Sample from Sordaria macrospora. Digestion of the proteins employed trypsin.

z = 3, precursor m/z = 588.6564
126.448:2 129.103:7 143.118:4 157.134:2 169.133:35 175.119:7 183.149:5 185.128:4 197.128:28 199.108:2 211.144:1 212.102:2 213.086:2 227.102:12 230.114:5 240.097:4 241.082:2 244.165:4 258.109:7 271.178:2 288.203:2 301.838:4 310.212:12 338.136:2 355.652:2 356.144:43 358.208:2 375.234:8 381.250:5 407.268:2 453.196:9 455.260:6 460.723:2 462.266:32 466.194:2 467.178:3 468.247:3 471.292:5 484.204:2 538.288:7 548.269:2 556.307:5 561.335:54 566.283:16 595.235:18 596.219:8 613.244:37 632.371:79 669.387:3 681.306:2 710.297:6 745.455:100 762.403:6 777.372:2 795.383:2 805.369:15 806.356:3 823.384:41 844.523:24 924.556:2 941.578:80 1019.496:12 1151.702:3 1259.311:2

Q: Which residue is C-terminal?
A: Arginine (R).

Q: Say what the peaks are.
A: 175.119: y1 +R, 288.203: y2 +I, 375.234: y3 +S, 462.266: y4 +S, 561.335: y5 +V, 632.371: y6 +A, 745.455: y7 +L, 844.523: y8 +V, 941.578: y9 +P, 471.292: y9++, 1151.702: y11 +PL, 258.109: b2 +QE, 484.204: b4 +PE, 613.244: b5 +E, 710.297: b6 +P, 823.384: b7 +L, 1019.496: b9 +PV, 271.178: y2-NH3, 358.208: y3-NH3, 924.556: y9-NH3, 240.097: b2-H2O, 241.082: b2-NH3, 338.136: b3-NH3, 466.194: b4-H2O, 467.178: b4-NH3, 595.235: b5-H2O, 596.219: b5-NH3, 805.369: b7-H2O, 806.356: b7-NH3, 230.114: a2, 795.383: a7, 157.134: internal LA-CO, 169.133: internal PV-CO, 183.149: internal PL-CO, 185.128: internal LA, 197.128: internal PV, 199.108: internal EP-CO, 211.144: internal PL, 227.102: internal EP, 310.212: internal LPV, 356.144: internal EPE, 381.250: internal PVLA, 407.268: internal PLPV, 453.196: internal PEEP, 566.283: internal PEEPL

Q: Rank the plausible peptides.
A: QEPEEPLPVLAVSSIR 99%

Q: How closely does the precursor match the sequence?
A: From the calculated m/z, 588.6561, an error of +0.5 ppm follows.

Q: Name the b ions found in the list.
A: b2, b4, b5, b6, b7 and b9.

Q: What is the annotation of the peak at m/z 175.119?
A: The signal at m/z 175.119 corresponds to y1, namely the last residue (R), charge 1+.